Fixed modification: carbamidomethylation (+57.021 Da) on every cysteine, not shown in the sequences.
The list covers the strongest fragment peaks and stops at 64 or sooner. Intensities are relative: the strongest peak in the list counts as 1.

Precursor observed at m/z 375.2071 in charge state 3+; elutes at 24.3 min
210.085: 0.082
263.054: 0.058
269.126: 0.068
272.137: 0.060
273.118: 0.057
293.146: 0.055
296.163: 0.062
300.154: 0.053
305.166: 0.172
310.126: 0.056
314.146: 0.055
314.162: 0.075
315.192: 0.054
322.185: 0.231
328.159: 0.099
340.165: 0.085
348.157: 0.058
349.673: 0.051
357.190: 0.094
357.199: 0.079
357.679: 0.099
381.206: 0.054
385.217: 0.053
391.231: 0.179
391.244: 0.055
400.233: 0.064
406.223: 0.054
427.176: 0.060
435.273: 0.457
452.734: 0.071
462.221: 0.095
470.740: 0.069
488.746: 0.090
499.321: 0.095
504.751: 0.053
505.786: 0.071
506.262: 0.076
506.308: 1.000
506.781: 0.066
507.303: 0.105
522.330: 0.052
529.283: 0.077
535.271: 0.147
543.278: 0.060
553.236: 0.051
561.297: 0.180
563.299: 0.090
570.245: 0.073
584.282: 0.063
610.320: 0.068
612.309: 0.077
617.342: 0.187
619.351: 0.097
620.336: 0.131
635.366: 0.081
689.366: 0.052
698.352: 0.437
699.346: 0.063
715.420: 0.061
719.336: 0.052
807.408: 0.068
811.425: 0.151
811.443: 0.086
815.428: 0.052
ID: LAQLHVEEGK [0.90]
Error: -3.4 ppm
Matched intensity: 17%
Backbone bonds with an ion: 4 of 9
Protein match: Methionine aminopeptidase 1, mitochondrial (NEF87_001795, A0ABY6HPR6)
Protein's organism: Candidatus Lokiarchaeum
Annotated peaks: 272.137 is y5-18^2+; 296.163 is b3-17; 349.673 is y6^2+; 406.223 is y7^2+; 462.221 is y4; 543.278 is y5-18; 561.297 is y5; 698.352 is y6; 811.425 is y7

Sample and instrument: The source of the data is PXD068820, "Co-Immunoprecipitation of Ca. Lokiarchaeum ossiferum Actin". The sample originates from Candidatus Lokiarchaeum ossiferum. Conditions of this sample: material: formaldehyde-crosslinked cell lysate; treatment: anti-Lokiactin antibody pull-down; extract: immunoprecipitation, on-bead digest. The protein sample was treated with trypsin for digestion. What were the spectra measured on? timsTOF HT.